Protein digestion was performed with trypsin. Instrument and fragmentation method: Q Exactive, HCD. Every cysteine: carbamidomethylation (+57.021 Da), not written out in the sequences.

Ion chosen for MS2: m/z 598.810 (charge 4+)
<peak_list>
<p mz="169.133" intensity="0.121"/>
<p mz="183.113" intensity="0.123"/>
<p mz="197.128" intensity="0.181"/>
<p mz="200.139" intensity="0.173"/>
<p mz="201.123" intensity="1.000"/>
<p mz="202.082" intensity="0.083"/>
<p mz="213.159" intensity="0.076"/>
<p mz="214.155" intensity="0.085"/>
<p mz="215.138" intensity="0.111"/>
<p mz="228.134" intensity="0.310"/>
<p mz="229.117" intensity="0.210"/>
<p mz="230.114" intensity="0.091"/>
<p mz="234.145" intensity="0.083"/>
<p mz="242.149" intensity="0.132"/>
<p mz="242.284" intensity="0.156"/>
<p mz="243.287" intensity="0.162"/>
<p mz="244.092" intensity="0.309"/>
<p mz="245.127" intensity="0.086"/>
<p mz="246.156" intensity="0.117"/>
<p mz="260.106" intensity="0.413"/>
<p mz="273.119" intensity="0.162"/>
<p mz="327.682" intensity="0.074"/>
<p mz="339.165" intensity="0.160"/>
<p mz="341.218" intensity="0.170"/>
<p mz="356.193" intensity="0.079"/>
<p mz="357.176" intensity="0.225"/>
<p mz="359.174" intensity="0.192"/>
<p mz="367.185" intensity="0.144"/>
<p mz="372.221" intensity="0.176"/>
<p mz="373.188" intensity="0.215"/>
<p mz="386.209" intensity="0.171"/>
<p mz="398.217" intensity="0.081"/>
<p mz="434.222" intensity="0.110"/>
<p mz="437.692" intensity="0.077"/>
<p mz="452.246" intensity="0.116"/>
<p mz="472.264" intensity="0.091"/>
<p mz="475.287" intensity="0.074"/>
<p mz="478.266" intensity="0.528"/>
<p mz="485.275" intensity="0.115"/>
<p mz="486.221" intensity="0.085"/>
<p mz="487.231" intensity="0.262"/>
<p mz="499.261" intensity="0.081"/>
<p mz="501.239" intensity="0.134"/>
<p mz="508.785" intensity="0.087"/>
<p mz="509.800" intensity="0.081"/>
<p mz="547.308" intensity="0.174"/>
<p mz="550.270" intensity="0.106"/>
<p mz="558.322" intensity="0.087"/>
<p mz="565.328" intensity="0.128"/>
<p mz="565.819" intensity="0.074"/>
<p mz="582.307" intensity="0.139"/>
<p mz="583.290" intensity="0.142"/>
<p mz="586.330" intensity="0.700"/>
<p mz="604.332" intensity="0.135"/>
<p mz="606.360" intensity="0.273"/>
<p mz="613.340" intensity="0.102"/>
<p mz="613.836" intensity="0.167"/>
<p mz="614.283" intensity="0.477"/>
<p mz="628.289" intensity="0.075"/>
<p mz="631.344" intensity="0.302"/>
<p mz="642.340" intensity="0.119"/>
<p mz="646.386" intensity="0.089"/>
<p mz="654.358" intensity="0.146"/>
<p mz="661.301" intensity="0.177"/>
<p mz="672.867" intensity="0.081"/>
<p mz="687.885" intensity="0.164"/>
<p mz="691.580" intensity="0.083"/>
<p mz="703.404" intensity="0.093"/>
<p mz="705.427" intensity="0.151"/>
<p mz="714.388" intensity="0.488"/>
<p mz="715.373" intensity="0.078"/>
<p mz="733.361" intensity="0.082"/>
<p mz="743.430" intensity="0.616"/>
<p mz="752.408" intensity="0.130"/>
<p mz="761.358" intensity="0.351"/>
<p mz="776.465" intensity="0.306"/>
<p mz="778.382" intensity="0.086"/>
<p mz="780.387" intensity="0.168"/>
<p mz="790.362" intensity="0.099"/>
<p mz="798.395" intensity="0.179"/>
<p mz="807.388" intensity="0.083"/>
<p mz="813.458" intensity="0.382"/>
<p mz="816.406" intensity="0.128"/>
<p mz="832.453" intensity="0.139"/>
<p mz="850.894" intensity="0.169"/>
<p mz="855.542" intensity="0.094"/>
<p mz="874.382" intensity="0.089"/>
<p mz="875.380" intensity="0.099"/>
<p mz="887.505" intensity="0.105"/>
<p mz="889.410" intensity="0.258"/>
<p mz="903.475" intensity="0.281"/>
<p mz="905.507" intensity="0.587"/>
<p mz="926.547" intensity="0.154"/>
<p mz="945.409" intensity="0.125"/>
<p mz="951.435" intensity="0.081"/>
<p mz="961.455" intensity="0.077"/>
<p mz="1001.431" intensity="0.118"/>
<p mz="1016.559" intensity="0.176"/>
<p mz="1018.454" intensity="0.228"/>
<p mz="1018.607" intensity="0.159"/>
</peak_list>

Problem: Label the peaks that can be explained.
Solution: y2 at 234.15 | y4 at 478.27 | y5 at 606.36 | y6 at 705.43 | y7 at 776.47 | y8 at 905.51 | y9 at 1018.61 | y9(2+) at 509.80 | y11(2+) at 631.34 | y12(2+) at 687.89 | y13(2+) at 752.41 | b2 at 229.12 | b5 at 499.26 | b6 at 614.28 | b7 at 761.36 | b8 at 889.41 | b9 at 1018.45 | y8-H2O at 887.51 | b9-NH3 at 1001.43 | a2 at 201.12 | a7 at 733.36 | LDQ internal at 357.18 | QELD internal at 486.22

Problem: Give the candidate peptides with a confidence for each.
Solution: DLGRGDFQELDQIEAVKPFSK
Probability correct: 99%
Further peaks fit a co-eluting peptide: IHFMLSSYAPVISAEK (3+, m/z 598.31): b3 at 398.22 | y4 at 434.22 | y5 at 547.31 | b5 at 642.34 | y7 at 743.43 | b7 at 816.41